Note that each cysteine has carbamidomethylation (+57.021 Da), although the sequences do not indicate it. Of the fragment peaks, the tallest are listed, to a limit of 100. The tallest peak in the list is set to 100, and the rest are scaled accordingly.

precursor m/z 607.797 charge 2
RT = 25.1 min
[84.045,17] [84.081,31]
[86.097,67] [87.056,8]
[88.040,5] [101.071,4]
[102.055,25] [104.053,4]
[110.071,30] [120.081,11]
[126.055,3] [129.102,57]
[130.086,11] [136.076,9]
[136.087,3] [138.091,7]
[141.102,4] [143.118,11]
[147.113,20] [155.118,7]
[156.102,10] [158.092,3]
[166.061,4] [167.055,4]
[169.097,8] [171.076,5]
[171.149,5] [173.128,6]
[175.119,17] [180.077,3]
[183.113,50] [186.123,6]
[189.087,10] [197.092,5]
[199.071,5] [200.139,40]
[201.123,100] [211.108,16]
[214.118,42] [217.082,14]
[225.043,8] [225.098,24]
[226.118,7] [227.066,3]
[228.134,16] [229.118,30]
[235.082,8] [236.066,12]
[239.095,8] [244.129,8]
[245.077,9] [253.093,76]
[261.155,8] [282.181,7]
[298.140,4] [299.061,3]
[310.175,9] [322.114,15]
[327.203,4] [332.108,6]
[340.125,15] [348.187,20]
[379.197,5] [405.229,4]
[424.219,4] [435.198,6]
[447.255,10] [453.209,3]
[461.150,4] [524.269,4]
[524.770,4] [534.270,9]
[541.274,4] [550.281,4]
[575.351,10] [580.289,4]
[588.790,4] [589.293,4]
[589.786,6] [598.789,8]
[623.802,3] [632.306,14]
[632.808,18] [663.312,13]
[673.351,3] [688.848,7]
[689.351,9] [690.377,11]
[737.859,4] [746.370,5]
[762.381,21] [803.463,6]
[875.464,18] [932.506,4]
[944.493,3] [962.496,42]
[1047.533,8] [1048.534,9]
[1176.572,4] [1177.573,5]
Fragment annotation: 175.119 = y1 +R | 405.229 = y3 +MV | 534.270 = y4 +E | 663.312 = y5 +E | 762.381 = y6 +V | 875.464 = y7 +L | 962.496 = y8 +S | 550.281 = y9^2+ +H | 253.093 = b2 +DH | 340.125 = b3 +S | 453.209 = b4 +L | 158.092 = y1-NH3 | 944.493 = y8-H2O | 541.274 = y9-H2O^2+ | 235.082 = b2-H2O | 322.114 = b3-H2O | 435.198 = b4-H2O | 88.040 = a1 | 225.098 = a2 | 598.789 = prec-H2O^2+ | 84.045 = imm E-H2O | 86.097 = imm L/I | 102.055 = imm E | 104.053 = imm M | 110.071 = imm H
Match: DHSLVEEMVR
Match confidence: 0.99
Elemental formula: C50H83N15O18S
Theoretical neutral mass: 1213.5761 Da
Order not fixed by the main ion series: M8-V9
Probably mixed in: EVVNLSEDEIDKVSNK/3 at m/z 606.64, with 147.113 = y1 | 229.118 = b2 | 261.155 = y2 | 348.187 = y3 | 447.255 = y4 | 575.351 = y5 | 690.377 = y6 | 803.463 = y7 | 932.506 = y8 | 1047.533 = y9 | 1176.572 = y10

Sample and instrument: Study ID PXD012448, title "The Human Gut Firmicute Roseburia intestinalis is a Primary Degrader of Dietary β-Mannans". The sample was sourced from Roseburia intestinalis L1-82. Recorded for this sample: strain: L1-82; genome: PRJNA30005; medium: YCFA with 0.5% glucose; time: mid-exponential phase. Protein cleavage by trypsin. Mass spectrometer Q Exactive, fragmentation HCD.